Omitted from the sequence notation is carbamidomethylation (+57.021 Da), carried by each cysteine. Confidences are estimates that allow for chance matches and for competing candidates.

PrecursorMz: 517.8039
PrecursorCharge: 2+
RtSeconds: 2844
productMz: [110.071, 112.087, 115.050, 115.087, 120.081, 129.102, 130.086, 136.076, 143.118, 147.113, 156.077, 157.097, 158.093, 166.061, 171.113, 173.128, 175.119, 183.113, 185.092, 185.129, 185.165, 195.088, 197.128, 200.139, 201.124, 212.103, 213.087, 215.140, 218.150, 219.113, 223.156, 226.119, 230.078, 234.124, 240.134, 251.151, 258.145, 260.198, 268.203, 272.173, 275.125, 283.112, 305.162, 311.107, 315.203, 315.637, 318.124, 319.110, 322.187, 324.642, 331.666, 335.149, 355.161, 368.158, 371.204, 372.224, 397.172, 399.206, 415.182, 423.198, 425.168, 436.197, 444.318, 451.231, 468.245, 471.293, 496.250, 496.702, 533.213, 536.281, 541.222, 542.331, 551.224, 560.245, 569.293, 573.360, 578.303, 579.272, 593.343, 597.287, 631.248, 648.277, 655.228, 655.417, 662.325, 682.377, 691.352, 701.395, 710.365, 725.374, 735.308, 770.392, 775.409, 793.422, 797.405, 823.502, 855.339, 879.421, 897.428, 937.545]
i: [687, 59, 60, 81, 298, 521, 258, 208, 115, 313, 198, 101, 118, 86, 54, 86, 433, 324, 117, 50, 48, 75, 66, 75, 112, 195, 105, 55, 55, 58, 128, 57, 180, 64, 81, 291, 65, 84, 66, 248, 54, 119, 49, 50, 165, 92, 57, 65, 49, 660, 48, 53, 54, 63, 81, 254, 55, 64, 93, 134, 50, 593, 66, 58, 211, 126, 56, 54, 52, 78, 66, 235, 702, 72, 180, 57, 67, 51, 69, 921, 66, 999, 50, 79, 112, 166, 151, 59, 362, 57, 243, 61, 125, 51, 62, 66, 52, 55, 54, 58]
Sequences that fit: {"PNLHEALLK": 0.85}
Mods: none; Chemical formula: C47H79N13O13; Calculated monoisotopic mass: 1033.5920 Da; Precursor mass error: +1.2 ppm; Share of listed intensity explained: 17%; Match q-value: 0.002; Species: Dehalobacter restrictus
Fragment annotation: {"110.071": "H immonium", "129.102": "y1-H2O", "130.086": "y1-NH3", "147.113": "y1", "212.103": "b2", "260.198": "y2", "331.666": "b6++", "444.318": "y4", "573.360": "y5", "662.325": "b6", "775.409": "b7", "823.502": "y7", "937.545": "y8"}

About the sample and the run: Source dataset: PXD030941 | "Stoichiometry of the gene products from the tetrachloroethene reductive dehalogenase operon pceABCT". This sample is of Dehalobacter restrictus origin. Protein cleavage by trypsin. Acquired on Orbitrap Exploris 480 with HCD.